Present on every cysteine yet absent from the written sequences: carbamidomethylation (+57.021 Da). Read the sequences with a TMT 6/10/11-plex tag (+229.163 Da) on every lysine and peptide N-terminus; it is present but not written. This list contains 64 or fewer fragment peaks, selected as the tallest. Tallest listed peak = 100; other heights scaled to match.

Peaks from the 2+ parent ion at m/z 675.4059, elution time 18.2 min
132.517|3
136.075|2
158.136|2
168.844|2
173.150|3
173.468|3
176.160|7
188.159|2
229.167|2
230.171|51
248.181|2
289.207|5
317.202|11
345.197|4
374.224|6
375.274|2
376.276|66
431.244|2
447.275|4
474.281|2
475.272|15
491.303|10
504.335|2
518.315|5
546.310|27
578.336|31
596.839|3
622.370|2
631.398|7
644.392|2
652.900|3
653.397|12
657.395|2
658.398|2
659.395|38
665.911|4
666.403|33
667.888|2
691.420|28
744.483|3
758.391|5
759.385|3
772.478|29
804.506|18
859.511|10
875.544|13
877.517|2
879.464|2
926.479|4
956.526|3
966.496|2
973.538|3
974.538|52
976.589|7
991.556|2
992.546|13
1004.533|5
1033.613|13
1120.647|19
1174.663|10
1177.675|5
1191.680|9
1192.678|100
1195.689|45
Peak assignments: whole tag = 230.171 | a1 = 289.207 | b1 = 317.202 | b2 = 374.224 | y1 = 376.276 | a3 = 447.275 | y2-NH3 = 474.281 | b3 = 475.272 | y2 = 491.303 | a4 = 518.315 | b4 = 546.310 | y3 = 578.336 | a5 = 631.398 | b5 = 659.395 | precursor-H2O++ = 666.403 | y4 = 691.420 | a6 = 744.483 | b6 = 772.478 | y5 = 804.506 | b7 = 859.511 | y6 = 875.544 | b8-H2O = 956.526 | b8 = 974.538 | y7 = 976.589 | y8 = 1033.613
Assignment: SGTALLSDK [firm, 99%]
Modifications: only the fixed ones
Monoisotopic mass: 1348.7968 Da
Precursor mass error: +0.3 ppm
Matched intensity: 62%
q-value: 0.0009
Source protein: Golgi apparatus protein 1 (CHLRE_12g503500v5, A0A2K3D338)
Organism: Chlamydomonas reinhardtii
Observed mass: 1348.797 Da
Stretches of unproven order: none

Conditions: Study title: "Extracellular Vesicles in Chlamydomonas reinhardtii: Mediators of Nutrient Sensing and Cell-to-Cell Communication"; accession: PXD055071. The sample was obtained from Chlamydomonas reinhardtii. Conditions of this sample: material: extracellular vesicles from culture medium. Proteins were digested with trypsin. Acquired on Orbitrap Fusion with HCD.